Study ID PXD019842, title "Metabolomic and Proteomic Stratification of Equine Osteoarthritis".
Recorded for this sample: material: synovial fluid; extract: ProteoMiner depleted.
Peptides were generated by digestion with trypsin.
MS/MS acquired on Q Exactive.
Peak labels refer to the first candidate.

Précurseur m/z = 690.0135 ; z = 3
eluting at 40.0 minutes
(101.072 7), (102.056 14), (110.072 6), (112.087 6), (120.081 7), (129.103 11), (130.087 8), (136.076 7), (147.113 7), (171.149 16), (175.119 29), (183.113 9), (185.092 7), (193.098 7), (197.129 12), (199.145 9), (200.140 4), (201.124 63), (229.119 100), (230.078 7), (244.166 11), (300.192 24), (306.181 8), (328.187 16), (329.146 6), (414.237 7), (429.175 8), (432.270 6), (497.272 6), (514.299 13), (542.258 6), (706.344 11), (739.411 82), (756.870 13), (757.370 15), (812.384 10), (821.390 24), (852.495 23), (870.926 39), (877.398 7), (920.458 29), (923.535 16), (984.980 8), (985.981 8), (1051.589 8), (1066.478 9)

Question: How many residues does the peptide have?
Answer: Length: 17 residues.

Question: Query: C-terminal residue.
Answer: The residue is arginine (R).

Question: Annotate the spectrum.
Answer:
175.12 y1
432.27 y3
542.26 y8 2+
706.34 y11 2+
756.87 y12 2+
821.39 y13 2+
870.93 y14 2+
984.98 y16 2+
229.12 b2
328.19 b3
1066.48 y8-NH3
812.38 y13-H2O 2+
201.12 a2
300.19 a3
171.15 int(VV-CO)
199.15 int(VV)
101.07 immonium Q
102.06 immonium E
112.09 immonium R-NH3
136.08 immonium Y
757.37 y12 2+ isotope

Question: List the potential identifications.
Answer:
- VEVVETTQVYTEEETRR (0.99)

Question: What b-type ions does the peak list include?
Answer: b2 and b3.

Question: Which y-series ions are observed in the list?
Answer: y1, y3, y8, y11, y12, y13, y14 and y16.